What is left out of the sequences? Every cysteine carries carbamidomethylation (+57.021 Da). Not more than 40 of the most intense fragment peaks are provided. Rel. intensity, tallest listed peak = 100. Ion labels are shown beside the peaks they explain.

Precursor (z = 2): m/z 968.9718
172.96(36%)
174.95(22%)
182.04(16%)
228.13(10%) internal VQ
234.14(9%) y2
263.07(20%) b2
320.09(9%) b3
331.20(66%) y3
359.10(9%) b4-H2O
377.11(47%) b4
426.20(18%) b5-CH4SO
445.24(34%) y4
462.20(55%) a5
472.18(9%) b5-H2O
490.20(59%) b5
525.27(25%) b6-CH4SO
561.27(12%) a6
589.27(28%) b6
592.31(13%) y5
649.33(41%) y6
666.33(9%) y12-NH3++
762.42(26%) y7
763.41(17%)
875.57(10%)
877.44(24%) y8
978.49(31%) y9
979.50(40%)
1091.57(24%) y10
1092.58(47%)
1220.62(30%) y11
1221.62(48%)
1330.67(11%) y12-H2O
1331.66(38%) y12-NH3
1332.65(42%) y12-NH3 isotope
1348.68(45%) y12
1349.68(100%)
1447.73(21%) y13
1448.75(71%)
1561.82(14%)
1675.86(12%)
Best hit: DM(+15.99)GGLVQELTDLGFNPSK
Confidence: 99%
Mods: oxidation on M2; Chemical formula: C83H133N21O30S; Calculated monoisotopic mass: 1935.9248 Da; Mass error: +2.2 ppm; Intensity explained: 64%; Cleavages seen: 15 of 17; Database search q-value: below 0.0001; Protein match: mTERF protein (KIW84_030751, A0A9D4XPB4); Species: Pisum sativum; Stretches of unproven order: D1-M2, S17-K18

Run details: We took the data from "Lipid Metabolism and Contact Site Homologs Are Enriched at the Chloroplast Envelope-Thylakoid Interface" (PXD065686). The sample under study is from Lathyrus oleraceus. The sample: material: chloroplast membrane fraction; extract: sucrose gradient membrane fraction, in-gel tryptic digest. The protease used was trypsin. Mass spectrometer used: Orbitrap Eclipse.